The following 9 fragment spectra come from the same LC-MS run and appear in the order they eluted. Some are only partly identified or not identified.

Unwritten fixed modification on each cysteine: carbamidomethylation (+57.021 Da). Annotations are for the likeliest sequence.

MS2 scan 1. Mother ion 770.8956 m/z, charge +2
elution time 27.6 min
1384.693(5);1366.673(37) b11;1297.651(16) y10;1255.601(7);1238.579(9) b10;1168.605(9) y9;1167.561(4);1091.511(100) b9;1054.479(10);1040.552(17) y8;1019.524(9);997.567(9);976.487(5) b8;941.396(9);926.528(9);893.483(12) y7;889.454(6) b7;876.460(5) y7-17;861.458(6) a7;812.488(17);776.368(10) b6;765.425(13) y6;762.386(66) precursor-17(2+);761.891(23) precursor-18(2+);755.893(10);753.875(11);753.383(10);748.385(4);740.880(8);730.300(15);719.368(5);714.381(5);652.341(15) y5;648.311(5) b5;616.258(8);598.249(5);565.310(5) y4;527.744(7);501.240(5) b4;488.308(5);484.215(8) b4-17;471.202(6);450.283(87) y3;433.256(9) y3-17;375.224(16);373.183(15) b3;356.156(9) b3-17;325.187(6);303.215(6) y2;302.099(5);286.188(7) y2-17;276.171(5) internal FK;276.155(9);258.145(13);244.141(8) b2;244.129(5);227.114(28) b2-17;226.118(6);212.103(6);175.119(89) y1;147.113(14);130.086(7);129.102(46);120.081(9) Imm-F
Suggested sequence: SREQFQLSDFKR (prob. 99%)
Mass error: -1.8 ppm
Backbone bonds with an ion: 10 of 11

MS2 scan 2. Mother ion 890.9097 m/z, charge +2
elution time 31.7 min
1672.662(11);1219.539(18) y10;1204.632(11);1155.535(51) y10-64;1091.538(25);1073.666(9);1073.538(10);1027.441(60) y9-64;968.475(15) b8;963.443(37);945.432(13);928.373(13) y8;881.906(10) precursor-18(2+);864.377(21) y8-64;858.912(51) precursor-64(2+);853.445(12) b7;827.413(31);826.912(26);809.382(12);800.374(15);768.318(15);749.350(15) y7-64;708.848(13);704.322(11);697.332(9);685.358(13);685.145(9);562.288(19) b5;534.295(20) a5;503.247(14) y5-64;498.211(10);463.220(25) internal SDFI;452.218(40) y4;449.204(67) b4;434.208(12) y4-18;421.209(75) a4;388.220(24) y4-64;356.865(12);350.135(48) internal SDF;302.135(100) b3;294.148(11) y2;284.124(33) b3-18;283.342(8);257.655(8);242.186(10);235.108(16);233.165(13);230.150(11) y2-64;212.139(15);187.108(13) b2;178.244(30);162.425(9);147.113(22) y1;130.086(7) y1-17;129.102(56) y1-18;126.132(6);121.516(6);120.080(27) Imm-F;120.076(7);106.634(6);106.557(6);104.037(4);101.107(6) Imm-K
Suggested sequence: VSDFIKYDM(+15.99)VDGTM(+15.99)K (prob. 99%)
Mass error: -0.6 ppm
Backbone bonds with an ion: 9 of 14

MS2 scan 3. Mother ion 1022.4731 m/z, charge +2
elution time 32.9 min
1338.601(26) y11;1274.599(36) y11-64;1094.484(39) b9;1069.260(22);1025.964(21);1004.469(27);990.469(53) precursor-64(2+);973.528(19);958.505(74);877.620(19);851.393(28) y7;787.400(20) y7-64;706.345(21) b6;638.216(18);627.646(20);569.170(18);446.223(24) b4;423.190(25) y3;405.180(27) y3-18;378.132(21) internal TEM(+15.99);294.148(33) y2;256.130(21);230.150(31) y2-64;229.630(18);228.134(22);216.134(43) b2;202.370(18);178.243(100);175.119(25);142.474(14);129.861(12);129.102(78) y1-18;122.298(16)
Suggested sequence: SKTEM(+15.99)ISWDVSNNIEM(+15.99)K (prob. 90%)
Mass error: +1.3 ppm
Backbone bonds with an ion: 7 of 16

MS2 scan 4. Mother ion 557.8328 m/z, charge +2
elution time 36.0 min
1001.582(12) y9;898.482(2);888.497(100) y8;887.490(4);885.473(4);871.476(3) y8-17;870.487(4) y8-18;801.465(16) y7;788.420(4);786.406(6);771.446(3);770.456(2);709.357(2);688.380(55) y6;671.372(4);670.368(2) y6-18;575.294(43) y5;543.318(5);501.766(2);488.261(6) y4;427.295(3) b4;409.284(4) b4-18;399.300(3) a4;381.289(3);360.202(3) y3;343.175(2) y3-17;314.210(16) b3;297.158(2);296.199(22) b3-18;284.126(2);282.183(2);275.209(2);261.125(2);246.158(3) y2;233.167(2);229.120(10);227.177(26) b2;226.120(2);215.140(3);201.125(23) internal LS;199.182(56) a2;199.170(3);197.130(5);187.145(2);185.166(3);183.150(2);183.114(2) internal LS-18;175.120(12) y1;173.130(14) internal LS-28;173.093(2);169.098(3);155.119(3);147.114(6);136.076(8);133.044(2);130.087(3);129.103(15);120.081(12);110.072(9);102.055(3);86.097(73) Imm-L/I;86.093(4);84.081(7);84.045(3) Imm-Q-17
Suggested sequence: ILSILSQNAR (prob. 99%)
Mass error: +0.4 ppm
Backbone bonds with an ion: 9 of 9

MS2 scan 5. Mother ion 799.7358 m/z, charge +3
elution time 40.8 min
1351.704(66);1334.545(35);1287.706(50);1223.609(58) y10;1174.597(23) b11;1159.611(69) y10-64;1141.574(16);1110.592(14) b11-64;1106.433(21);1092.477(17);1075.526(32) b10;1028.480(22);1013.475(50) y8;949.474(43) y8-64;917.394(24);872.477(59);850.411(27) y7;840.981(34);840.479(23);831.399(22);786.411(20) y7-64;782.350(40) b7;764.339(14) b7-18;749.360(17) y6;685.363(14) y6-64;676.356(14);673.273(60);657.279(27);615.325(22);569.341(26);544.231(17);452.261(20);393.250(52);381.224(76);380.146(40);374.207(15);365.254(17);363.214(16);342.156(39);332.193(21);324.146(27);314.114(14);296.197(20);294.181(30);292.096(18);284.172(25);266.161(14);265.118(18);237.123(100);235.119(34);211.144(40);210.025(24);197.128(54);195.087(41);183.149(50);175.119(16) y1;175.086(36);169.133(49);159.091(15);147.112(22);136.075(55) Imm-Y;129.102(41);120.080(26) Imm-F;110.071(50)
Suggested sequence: KGSM(+15.99)FNTPPVVPIYTAM(+15.99)ENLR (prob. 90%)
Mass error: -0.5 ppm
Backbone bonds with an ion: 7 of 20

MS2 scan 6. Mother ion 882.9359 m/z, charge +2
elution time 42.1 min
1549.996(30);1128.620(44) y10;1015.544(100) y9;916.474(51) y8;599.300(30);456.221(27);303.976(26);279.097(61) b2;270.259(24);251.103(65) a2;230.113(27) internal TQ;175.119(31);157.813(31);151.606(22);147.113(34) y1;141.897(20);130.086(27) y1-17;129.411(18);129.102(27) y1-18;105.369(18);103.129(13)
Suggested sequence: DYETQIVNGEEQIVK (prob. 90%)
Mass error: -0.3 ppm
Backbone bonds with an ion: 5 of 14

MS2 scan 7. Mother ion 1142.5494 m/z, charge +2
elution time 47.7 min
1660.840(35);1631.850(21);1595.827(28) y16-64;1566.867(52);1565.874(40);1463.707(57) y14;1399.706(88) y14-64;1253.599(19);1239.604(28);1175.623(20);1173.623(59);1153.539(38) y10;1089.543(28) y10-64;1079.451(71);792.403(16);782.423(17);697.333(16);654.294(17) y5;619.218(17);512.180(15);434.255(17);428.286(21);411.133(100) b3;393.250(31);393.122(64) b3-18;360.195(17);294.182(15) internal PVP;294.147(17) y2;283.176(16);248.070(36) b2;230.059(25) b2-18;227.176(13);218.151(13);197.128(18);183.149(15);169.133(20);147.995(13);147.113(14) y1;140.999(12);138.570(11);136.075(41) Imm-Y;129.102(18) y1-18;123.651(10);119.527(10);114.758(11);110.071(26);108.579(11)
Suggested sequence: CSYITPVPGGVGPMTICSLM(+15.99)K (prob. 90%)
Mass error: +3.1 ppm
Backbone bonds with an ion: 7 of 20

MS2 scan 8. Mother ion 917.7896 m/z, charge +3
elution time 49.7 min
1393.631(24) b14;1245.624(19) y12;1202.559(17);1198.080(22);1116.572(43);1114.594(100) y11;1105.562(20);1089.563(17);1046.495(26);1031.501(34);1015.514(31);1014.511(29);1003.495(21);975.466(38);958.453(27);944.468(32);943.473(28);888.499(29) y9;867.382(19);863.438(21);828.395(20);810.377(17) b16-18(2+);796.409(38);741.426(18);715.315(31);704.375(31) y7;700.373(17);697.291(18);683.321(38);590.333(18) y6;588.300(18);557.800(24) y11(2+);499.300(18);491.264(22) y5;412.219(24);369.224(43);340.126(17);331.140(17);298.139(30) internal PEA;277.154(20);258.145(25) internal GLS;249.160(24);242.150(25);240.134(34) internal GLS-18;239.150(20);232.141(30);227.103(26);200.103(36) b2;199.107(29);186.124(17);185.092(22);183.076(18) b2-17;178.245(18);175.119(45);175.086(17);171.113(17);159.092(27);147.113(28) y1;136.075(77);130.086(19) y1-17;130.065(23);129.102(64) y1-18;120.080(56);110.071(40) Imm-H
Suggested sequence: AQGGNVGLSLHEDDLMPEALNVMAAAK (prob. 90%)
Mass error: +3.7 ppm
Backbone bonds with an ion: 9 of 26

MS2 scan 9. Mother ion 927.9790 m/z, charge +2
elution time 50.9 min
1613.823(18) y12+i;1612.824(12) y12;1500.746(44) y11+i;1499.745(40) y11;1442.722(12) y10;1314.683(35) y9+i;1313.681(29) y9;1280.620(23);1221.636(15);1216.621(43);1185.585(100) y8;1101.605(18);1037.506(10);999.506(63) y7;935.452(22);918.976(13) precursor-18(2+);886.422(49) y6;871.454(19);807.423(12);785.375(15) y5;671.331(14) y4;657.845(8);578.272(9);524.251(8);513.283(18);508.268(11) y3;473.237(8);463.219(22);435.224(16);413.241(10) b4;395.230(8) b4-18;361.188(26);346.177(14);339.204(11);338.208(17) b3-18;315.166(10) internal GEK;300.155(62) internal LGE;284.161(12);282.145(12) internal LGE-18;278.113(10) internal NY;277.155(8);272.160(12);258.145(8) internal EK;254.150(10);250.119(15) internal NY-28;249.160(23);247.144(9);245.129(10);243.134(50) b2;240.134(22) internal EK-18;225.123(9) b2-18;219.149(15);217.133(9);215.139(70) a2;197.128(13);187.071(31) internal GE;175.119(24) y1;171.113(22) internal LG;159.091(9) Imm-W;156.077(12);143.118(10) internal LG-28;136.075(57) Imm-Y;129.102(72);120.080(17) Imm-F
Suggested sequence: EILGEKWITNYWFR (prob. 50%); or EILGEKWLTNYWFR (prob. 50%)
I/L variants: identical fragment masses.

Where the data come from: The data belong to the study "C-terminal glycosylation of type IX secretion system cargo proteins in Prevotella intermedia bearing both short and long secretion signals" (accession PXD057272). Sample organism: Prevotella intermedia ATCC 25611 = DSM 20706. Recorded for this sample: strain: ATCC 25611; medium: brain-heart infusion and tryptic soy broth with hemin, vitamin K and cysteine; time: 24 h growth. Protein cleavage by trypsin. Recorded on Orbitrap Fusion Lumos.